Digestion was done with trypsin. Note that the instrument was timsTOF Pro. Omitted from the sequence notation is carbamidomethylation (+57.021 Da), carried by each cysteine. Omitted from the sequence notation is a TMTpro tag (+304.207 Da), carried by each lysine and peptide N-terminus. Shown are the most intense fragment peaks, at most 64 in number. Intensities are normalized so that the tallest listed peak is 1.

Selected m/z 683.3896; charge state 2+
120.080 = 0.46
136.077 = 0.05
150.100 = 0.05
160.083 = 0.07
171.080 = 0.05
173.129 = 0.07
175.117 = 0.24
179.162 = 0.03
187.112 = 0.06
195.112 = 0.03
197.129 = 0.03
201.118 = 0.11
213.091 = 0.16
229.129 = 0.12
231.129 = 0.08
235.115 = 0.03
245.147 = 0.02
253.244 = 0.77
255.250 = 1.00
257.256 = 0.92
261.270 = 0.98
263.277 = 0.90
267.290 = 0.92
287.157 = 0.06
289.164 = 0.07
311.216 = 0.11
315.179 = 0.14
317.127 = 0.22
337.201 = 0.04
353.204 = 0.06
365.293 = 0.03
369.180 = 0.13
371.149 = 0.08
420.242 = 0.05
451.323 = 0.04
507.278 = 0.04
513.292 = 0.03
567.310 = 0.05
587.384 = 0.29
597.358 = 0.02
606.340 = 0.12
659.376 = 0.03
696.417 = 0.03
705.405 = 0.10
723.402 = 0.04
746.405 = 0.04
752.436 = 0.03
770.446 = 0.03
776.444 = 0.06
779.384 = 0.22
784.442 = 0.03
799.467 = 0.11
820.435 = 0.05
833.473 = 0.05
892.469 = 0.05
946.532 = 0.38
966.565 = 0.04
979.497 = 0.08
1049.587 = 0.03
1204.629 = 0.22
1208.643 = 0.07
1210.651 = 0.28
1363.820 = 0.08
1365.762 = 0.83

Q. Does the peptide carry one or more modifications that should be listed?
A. Nope.

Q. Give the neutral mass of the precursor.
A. Neutral mass = 2 × (m/z − 1.00728) = 1364.765 Da.

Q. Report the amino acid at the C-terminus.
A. Residue: arginine (R).

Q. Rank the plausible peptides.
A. DFPDLSVLR
ID confidence: 0.99

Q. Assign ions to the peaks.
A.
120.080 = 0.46 imm. F
136.077 = 0.05 none
150.100 = 0.05 none
160.083 = 0.07 none
171.080 = 0.05 none
173.129 = 0.07 none
175.117 = 0.24 y1
179.162 = 0.03 none
187.112 = 0.06 none
195.112 = 0.03 none
197.129 = 0.03 none
201.118 = 0.11 none
213.091 = 0.16 none
229.129 = 0.12 none
231.129 = 0.08 none
235.115 = 0.03 none
245.147 = 0.02 none
253.244 = 0.77 none
255.250 = 1.00 none
257.256 = 0.92 none
261.270 = 0.98 none
263.277 = 0.90 none
267.290 = 0.92 none
287.157 = 0.06 none
289.164 = 0.07 none
311.216 = 0.11 none
315.179 = 0.14 none
317.127 = 0.22 none
337.201 = 0.04 none
353.204 = 0.06 none
365.293 = 0.03 none
369.180 = 0.13 none
371.149 = 0.08 none
420.242 = 0.05 b1
451.323 = 0.04 none
507.278 = 0.04 none
513.292 = 0.03 none
567.310 = 0.05 b2
587.384 = 0.29 y5
597.358 = 0.02 none
606.340 = 0.12 none
659.376 = 0.03 none
696.417 = 0.03 none
705.405 = 0.10 none
723.402 = 0.04 none
746.405 = 0.04 none
752.436 = 0.03 none
770.446 = 0.03 none
776.444 = 0.06 none
779.384 = 0.22 b4
784.442 = 0.03 none
799.467 = 0.11 y7
820.435 = 0.05 none
833.473 = 0.05 none
892.469 = 0.05 b5
946.532 = 0.38 y8
966.565 = 0.04 none
979.497 = 0.08 b6
1049.587 = 0.03 none
1204.629 = 0.22 none
1208.643 = 0.07 none
1210.651 = 0.28 none
1363.820 = 0.08 none
1365.762 = 0.83 p

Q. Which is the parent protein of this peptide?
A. ADP-ribosylation factor-binding protein GGA2 isoform X4 (LOC100754853, A0A8C2MHD1), residues 595 to 603; it is shared, with other genes numbering 1.

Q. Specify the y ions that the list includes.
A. y1, y5, y7 and y8.